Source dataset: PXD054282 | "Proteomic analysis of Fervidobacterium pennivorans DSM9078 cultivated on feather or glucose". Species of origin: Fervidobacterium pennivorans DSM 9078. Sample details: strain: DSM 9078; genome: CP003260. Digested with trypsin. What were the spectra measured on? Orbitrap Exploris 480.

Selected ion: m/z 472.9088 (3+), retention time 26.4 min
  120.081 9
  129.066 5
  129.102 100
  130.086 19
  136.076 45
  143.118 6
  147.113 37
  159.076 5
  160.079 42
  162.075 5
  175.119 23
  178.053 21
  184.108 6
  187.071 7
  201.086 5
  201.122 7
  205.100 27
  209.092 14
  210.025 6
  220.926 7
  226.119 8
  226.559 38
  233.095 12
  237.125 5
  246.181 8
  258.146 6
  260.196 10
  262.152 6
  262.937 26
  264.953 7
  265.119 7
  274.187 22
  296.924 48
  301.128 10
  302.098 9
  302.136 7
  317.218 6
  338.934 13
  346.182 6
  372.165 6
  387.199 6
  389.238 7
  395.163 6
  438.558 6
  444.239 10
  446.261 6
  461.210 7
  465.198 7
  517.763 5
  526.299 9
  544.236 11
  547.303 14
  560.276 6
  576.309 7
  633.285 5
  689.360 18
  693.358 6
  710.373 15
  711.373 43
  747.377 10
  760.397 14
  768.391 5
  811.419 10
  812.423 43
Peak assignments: {"147.113": "y1", "389.238": "y3", "526.299": "y4", "689.360": "y5", "760.397": "y6", "544.236": "b5", "129.102": "y1-H2O", "130.086": "y1-NH3", "258.146": "y2-H2O", "226.119": "b2-NH3", "136.076": "immonium Y"}
Call: NKADDLAYHIEK
Confidence: 99%
Modifications: none | Formula: C62H97N17O21 | Precursor error: +0.1 ppm | Intensity explained: 29% | From protein: Chaperone protein DnaK (dnaK, H9UDN2) | Residues: 517-528 | Taxon: Fervidobacterium pennivorans | Stretches of unproven order: N1-D5, I10-E11
Another precursor seems to contribute: MTYTEAVK (2+), giving b2 233.095, y2 246.181, y3 317.218, y4 446.261, y5 547.303, y6 710.373, y7 811.419